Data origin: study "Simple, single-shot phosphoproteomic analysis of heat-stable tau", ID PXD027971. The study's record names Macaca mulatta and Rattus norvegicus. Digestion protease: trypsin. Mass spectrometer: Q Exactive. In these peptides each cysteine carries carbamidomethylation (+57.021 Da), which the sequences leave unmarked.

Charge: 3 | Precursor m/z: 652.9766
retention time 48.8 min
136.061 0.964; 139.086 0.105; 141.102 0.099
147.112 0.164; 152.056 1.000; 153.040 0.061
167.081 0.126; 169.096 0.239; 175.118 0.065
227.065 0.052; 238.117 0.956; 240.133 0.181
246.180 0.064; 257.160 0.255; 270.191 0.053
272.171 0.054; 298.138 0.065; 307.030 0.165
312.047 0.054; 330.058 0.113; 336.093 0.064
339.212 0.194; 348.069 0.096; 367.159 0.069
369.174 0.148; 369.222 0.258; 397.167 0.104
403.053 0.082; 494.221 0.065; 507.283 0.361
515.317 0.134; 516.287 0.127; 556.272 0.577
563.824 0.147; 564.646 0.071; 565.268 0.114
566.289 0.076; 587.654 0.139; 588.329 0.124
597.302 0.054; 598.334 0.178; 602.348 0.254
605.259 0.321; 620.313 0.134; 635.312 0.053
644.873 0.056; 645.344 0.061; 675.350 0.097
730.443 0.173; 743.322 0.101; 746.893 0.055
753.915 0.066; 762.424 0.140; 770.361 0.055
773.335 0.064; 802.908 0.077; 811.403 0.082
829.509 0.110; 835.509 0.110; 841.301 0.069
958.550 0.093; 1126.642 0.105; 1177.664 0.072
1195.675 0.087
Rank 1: S[Phospho]PAEAKS[Phospho]PAEVKSPATVK
Estimated probability: 99%
Next best: nothing close
Formula: C78H135N21O33P2
Precursor mass error: +3.7 ppm
Bonds covered: 11 of 17
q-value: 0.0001
Source protein: Neurofilament heavy polypeptide (Nefh, P16884)
Order not fixed by the main ion series: P2-A3, A5-S7, P8-A9, P14-T16
Assignments: y1 (147.112), b2-H3PO4 (167.081), b3-H3PO4 (238.117), y2 (246.180), internal PAE (298.138), b3 (336.093), b4-H3PO4 (367.159), internal PAEA (369.174), y5 (515.317), y11++ (563.824), b6-H3PO4 (566.289), y17+++ (597.302), y12-H3PO4++ (598.334), y6 (602.348), precursor-H3PO4+++ (620.313), y7 (730.443), y14++ (746.893), y15-H3PO4++ (762.424), y15++ (811.403), y8 (829.509), y9 (958.550), y11 (1126.642)